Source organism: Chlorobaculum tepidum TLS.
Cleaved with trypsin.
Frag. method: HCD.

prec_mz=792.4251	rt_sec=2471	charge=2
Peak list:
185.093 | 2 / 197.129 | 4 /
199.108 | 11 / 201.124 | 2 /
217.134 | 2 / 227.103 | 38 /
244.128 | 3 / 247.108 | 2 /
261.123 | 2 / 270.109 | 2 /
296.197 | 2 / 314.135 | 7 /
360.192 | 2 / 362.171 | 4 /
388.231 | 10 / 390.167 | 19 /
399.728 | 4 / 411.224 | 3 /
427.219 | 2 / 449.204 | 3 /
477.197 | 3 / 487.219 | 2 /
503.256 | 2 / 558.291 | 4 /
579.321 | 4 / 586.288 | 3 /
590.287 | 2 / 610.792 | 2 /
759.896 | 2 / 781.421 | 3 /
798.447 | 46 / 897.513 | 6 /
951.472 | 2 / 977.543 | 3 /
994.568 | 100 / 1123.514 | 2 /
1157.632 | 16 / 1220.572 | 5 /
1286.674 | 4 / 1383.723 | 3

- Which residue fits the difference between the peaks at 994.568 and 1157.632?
  Taking the difference yields 163.064, in agreement with tyrosine (Y), residue mass 163.063.

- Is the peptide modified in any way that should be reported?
  Negative.

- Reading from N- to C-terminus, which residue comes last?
  Arginine [R].

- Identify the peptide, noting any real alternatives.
  ISPEYPVPVVDVNR
ID confidence: confident, 99%
Other candidates: none found

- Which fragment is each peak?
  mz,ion
185.093,int SP
197.129,int PV
199.108,int PE-CO
201.124,b2
227.103,int PE
261.123,int YP
296.197,int VPV
314.135,int SPE
360.192,int YPV
388.231,y3
390.167,int PEY
399.728,y7++
411.224,int PVVD
427.219,b4
477.197,int SPEY
487.219,int PEYP
503.256,y4
579.321,y10++
586.288,int PEYPV
590.287,b5
781.421,y7-NH3
798.447,y7
897.513,y8
977.543,y9-NH3
994.568,y9
1157.632,y10
1286.674,y11
1383.723,y12

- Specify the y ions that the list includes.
  y3, y4, y7, y8, y9, y10, y11 and y12.

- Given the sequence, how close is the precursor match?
  The calculated m/z is 792.4250, so the error is +0.1 ppm.

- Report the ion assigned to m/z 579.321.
  The identity of the m/z 579.321 peak is y10++: the last 10 residues (YPVPVVDVNR), charge 2+.